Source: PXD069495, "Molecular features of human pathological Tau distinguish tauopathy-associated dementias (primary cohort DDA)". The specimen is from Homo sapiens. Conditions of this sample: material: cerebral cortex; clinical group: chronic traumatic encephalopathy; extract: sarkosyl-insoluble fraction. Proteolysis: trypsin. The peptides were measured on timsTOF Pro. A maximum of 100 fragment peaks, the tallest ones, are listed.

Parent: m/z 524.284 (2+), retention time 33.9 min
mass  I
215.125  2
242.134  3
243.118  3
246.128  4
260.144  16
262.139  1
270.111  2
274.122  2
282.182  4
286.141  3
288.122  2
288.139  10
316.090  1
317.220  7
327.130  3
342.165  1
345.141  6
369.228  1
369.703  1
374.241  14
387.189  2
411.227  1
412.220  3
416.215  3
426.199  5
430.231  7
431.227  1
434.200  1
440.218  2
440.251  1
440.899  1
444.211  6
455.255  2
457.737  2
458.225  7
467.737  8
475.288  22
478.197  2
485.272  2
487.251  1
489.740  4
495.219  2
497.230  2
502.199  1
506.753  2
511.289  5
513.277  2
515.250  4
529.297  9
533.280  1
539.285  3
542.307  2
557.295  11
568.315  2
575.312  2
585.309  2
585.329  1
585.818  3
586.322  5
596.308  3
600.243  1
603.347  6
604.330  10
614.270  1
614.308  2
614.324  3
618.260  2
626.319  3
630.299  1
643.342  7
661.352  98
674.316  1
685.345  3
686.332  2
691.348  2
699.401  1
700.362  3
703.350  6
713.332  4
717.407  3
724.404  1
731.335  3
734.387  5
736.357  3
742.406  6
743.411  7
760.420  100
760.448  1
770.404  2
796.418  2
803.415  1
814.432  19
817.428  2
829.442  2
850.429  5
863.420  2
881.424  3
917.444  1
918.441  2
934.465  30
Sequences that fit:
* LC[Propionamide]VGETGIGK 50%
* LC[Propionamide]VGETGLGK 50%
Neutral mass: 1046.553 Da
Identified fragments (top candidate): y8+ at 760.42 | y7+ at 661.35 | y9+ at 934.47 | y5+ at 475.29 | a2+ at 260.14 | y4+ at 374.24 | y6+ at 604.33 | b2+ at 288.14 | y9++ at 467.74 | y7-H2O+ at 643.34 | y3+ at 317.22 | y8-H2O+ at 742.41 | int(GETG) at 345.14 | a7+ at 703.35 | y6-H2O+ at 586.32 | int(C[Propionamide]V-CO) at 246.13 | b7-H2O+ at 713.33 | b7+ at 731.34 | int(VGE) at 286.14 | int(VGET) at 387.19 | int(GET) at 288.12 | int(C[Propionamide]V) at 274.12 | y9-NH3+ at 917.44 | b6+ at 674.32